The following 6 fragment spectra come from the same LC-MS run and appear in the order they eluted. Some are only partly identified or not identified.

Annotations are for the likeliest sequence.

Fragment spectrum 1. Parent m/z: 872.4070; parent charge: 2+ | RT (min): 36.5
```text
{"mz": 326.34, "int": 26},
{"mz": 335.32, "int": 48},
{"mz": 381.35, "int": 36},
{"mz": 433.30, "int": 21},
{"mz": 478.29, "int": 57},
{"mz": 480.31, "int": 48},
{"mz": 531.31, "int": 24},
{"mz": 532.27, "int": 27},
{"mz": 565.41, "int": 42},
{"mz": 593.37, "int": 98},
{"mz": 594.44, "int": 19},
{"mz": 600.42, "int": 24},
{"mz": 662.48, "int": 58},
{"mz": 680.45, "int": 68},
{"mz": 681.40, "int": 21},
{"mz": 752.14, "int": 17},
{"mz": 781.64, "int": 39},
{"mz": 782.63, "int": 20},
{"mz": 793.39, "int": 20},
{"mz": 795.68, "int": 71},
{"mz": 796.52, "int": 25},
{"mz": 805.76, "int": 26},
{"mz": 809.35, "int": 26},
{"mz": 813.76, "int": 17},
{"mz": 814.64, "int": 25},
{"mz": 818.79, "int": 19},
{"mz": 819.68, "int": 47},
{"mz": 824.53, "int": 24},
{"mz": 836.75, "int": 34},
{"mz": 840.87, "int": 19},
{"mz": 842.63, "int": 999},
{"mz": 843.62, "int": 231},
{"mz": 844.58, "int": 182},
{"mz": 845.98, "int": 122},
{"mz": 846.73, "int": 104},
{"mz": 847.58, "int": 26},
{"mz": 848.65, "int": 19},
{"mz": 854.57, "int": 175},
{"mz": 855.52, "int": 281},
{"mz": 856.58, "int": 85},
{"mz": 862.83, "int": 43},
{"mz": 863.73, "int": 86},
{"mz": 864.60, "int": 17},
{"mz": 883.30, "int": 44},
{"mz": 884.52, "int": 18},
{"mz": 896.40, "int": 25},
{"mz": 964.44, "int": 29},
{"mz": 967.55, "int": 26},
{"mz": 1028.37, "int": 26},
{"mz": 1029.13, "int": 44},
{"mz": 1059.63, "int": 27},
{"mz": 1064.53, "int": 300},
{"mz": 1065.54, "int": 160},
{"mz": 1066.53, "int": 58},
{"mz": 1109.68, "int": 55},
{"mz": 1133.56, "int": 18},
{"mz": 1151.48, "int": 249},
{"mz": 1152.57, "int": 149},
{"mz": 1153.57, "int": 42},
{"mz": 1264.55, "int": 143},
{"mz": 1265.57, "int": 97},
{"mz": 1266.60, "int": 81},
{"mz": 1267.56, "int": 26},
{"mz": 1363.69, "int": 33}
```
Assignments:
381.35	b4
478.29	y4
480.31	b5
565.41	a6
593.37	b6 or y5
662.48	b7-H2O
680.45	b7
681.40	b7 isotope
809.35	y7
863.73	p-H2O++
896.40	y8
967.55	y9
1064.53	y10
1065.54	y10 isotope
1151.48	y11
1152.57	y11 isotope
1264.55	y12
1265.57	y12 isotope
1363.69	y13
Leading candidate: PGPEVLSPASSEDSESR
Confidence: near certain
Close rivals: nothing close

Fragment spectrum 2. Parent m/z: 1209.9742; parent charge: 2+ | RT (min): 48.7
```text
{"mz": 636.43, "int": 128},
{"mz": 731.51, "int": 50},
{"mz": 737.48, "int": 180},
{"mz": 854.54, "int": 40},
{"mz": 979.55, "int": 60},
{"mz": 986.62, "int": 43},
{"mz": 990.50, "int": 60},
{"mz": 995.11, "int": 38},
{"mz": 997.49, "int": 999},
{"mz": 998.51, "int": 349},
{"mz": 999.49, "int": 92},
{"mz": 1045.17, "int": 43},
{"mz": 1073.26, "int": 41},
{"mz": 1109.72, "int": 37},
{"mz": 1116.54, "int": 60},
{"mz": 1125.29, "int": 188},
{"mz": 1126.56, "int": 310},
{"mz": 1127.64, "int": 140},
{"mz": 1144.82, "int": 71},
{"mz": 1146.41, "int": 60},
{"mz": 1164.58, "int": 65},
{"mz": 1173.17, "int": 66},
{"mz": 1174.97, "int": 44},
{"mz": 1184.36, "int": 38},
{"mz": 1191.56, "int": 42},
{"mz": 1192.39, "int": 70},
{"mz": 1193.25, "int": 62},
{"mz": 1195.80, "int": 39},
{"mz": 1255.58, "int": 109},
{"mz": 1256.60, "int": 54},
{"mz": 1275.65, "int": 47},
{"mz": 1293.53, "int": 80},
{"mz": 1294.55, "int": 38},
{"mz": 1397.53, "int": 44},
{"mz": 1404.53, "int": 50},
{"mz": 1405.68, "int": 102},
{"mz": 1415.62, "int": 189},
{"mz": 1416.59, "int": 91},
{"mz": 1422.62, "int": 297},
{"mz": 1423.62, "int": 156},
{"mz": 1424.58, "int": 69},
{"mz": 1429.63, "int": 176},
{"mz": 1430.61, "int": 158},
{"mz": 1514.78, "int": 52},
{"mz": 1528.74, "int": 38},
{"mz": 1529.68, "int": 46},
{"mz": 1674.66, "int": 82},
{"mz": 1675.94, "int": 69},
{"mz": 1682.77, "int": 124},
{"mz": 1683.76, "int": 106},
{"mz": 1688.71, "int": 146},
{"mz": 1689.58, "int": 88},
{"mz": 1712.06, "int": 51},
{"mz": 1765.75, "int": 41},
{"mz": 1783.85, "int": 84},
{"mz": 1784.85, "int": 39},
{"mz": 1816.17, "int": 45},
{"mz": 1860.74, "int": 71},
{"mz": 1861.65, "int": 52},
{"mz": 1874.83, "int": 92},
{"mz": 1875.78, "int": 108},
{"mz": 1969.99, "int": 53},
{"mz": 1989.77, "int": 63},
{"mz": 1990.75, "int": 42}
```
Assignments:
636.43	y5
731.51	b7
737.48	y6
979.55	y8-H2O
990.50	b9
997.49	y8
998.51	y8 isotope
1045.17	y17++
1125.29	y18++
1126.56	y9
1127.64	y9 isotope
1164.58	b10
1255.58	y10
1256.60	y10 isotope
1275.65	b11-H2O
1293.53	b11
1294.55	b11 isotope
1404.53	b12-H2O
1422.62	b12
1423.62	b12 isotope
1429.63	y11
1430.61	y11 isotope
1528.74	y12
1682.77	b14
1683.76	b14 isotope
1688.71	y13
1689.58	y13 isotope
1765.75	b15-H2O
1783.85	b15
1784.85	b15 isotope
1874.83	y15
1875.78	y15 isotope
1969.99	b17
1989.77	y16
1990.75	y16 isotope
Leading candidate: GLC[Carbamidomethyl]VDGEC[Carbamidomethyl]VC[Propionamide]EEPYTGEDC[Carbamidomethyl]R
Confidence: very likely
Close rivals: nothing close

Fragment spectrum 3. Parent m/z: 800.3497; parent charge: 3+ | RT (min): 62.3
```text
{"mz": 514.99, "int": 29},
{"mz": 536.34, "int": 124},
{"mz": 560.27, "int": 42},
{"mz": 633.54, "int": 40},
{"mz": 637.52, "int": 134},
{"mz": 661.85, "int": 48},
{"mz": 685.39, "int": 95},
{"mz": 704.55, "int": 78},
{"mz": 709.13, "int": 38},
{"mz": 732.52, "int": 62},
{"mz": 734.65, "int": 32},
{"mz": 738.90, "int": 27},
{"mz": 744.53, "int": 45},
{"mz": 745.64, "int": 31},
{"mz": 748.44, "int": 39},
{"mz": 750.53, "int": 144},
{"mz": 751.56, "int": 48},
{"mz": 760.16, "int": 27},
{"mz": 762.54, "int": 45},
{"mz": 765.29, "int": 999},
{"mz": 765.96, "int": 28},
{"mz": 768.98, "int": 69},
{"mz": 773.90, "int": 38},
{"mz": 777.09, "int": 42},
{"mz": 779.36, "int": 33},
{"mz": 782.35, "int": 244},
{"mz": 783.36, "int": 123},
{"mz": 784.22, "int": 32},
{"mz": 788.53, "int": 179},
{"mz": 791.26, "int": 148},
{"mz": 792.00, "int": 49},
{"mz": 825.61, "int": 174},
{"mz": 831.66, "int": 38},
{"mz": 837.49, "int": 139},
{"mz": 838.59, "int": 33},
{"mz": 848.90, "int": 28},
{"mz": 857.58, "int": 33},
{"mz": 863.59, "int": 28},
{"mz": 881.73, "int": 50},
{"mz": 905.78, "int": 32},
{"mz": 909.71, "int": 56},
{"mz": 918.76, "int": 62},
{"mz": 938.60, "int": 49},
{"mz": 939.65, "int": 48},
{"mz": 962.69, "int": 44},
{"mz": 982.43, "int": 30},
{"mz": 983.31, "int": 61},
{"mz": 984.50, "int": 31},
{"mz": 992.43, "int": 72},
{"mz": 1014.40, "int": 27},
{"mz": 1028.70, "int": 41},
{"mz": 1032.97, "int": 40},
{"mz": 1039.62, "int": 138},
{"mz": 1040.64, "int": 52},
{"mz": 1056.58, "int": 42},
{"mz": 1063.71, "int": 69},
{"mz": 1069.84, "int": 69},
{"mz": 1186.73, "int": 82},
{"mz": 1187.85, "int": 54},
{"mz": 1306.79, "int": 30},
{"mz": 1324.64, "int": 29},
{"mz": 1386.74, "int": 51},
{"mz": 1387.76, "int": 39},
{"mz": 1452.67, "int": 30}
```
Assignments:
536.34	a5
768.98	y14++
788.53	b14++
825.61	y15++
992.43	b9
1056.58	y19++
Leading candidate: ESAEFSVLEYSEM[Oxidation]GSSFN[Deamidated]GSPK
Confidence: toss-up
Close rivals: nothing close

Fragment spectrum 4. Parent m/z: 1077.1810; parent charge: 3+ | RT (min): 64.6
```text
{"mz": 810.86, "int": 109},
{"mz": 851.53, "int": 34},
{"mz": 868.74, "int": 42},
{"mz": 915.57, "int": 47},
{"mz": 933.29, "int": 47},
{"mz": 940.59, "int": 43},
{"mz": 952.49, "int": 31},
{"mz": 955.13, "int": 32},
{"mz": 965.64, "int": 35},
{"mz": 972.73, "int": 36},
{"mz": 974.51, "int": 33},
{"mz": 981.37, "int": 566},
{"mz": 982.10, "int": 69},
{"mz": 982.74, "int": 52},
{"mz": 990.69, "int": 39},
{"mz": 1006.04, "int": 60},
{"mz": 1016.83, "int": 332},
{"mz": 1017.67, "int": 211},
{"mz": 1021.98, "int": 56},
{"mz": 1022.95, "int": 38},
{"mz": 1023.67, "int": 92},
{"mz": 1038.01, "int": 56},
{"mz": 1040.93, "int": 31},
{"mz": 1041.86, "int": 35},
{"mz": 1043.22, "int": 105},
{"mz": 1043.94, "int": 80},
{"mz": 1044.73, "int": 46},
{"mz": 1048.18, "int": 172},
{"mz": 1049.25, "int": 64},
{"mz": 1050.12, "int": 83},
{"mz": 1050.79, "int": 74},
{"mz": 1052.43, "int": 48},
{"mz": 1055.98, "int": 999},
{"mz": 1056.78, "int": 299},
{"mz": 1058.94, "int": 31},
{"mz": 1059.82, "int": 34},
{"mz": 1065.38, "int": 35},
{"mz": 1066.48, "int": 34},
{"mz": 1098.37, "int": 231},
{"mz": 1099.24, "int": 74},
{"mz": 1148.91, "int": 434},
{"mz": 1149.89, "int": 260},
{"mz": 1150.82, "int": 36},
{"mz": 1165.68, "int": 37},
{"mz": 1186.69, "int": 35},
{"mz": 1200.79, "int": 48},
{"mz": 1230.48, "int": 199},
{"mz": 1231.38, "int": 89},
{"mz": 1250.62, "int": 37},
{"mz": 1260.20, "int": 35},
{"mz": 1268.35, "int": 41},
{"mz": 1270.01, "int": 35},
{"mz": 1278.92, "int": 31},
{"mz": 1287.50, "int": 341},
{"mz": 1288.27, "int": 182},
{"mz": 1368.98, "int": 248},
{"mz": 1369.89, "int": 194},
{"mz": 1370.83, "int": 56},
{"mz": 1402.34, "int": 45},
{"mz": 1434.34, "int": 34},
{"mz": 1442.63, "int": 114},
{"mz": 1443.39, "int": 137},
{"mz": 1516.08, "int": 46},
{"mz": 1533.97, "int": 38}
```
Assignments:
810.86	y14++
981.37	y17++
1016.83	y18++
1098.37	y19++
1148.91	y20++
1230.48	y21++
1287.50	y22++
1368.98	y23++
1442.63	y24++
Leading candidate: TPM[Oxidation]FYNYTYAPEDTEVLRPYSN[Deamidated]VSNLK
Confidence: toss-up
Close rivals: TPM[Oxidation]FYNYTYAPEDTEVLRPYSNVSN[Deamidated]LK - toss-up

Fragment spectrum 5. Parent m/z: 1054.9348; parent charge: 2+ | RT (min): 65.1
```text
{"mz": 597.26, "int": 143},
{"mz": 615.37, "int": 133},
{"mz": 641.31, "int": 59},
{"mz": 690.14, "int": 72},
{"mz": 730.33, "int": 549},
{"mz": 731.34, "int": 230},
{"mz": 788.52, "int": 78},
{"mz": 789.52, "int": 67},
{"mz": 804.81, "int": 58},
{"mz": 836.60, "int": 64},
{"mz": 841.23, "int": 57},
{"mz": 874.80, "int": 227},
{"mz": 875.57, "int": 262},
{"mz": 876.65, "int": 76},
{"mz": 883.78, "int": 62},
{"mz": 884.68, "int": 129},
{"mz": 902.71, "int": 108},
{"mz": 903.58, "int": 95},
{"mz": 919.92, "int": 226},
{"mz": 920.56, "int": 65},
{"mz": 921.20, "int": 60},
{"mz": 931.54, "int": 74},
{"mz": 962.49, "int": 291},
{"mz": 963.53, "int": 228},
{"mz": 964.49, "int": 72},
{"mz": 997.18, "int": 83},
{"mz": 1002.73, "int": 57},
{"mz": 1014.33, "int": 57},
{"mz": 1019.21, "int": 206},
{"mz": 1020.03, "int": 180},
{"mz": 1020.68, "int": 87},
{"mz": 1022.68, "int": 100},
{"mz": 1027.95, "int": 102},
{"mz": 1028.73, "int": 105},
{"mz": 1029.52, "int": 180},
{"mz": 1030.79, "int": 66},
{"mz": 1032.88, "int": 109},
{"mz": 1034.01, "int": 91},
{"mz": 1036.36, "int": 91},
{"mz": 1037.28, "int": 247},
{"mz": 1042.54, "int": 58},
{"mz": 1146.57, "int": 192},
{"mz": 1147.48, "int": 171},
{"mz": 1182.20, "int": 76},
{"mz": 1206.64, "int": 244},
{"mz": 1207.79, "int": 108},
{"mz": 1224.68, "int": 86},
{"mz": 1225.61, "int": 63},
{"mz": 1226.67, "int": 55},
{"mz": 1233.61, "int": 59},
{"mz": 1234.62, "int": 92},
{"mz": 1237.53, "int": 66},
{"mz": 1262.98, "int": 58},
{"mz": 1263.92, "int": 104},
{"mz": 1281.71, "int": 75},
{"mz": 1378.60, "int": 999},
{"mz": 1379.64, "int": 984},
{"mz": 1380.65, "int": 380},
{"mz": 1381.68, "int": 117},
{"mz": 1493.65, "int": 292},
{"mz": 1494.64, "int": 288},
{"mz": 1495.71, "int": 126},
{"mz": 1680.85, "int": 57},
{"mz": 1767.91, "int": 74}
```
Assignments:
597.26	b5-H2O
615.37	b5
641.31	y5
690.14	y12++
730.33	b6
731.34	b6 isotope
788.52	y6
875.57	y7
876.65	y7 isotope
962.49	y8
963.53	y8 isotope
997.18	y17++
1029.52	b9-H2O
1146.57	b10
1147.48	b10 isotope
1206.64	y10-H2O
1207.79	y10-H2O isotope
1224.68	y10
1225.61	y10 isotope
1233.61	b11
1281.71	y11
1378.60	y12
1379.64	y12 isotope
1493.65	y13
1494.64	y13 isotope
Leading candidate: DPESWDPGYVSSFTDSYR via the M+1 peak
Confidence: likely
Close rivals: nothing close

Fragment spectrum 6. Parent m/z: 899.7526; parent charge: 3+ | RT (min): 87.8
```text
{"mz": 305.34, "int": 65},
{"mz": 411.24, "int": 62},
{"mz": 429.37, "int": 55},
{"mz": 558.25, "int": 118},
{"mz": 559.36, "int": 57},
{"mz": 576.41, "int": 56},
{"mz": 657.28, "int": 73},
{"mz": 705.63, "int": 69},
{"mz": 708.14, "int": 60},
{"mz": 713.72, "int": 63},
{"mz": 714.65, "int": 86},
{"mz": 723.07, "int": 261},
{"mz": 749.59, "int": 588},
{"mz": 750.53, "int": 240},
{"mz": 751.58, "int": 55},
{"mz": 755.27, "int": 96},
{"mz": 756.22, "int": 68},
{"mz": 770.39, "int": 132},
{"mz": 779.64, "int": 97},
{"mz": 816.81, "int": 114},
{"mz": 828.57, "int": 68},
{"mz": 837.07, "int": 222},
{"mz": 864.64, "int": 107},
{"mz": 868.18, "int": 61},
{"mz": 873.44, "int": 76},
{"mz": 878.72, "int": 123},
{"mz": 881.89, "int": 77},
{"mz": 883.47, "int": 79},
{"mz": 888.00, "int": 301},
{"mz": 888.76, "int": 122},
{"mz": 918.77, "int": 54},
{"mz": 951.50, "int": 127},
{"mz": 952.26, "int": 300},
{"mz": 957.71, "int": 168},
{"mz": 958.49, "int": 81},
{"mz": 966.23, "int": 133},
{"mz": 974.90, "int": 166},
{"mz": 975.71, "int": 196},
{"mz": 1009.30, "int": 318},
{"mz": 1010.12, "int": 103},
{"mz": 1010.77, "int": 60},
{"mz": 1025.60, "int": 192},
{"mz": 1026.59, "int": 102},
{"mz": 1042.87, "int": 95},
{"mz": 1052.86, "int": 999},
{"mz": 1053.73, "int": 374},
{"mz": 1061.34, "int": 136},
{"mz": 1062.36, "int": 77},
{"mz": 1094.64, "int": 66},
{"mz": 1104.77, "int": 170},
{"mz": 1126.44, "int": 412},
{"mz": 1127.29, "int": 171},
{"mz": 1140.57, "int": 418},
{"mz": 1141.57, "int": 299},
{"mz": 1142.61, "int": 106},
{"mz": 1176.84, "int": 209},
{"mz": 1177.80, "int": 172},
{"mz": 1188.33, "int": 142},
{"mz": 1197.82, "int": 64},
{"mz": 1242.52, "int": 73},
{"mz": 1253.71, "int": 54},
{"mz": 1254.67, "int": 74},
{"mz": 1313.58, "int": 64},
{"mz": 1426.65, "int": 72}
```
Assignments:
305.34	y3
576.41	b5-H2O
657.28	b12-H2O++
723.07	b13++
749.59	y7
750.53	y7 isotope
770.39	b14-H2O++
779.64	b14++
837.07	b15++
864.64	y15++
883.47	b8
951.50	y17++
966.23	b17-H2O++
974.90	b17++
1009.30	y18++
1025.60	y9
1026.59	y9 isotope
1052.86	y19++
1126.44	y20++
1140.57	y10
1141.57	y10 isotope
1176.84	y21++
1188.33	b21-H2O++
1253.71	y11
1313.58	b12-H2O
1426.65	b13-H2O
Leading candidate: ESETFSDSSPIEIIDEFPTFVSAK with a sodium ion in place of a proton (+21.982 Da); the site is not settled
Confidence: very likely
Close rivals: nothing close

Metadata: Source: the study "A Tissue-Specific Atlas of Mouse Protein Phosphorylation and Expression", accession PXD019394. The biological material was derived from Mus musculus. Sample conditions: run type: fraction series; material: brain; extract: whole proteome, in-gel tryptic digest; fraction: 3. Proteolysis was carried out with trypsin. Instrument: LTQ Orbitrap, CID. MS2 resolution: low (0.5 m/z tolerance).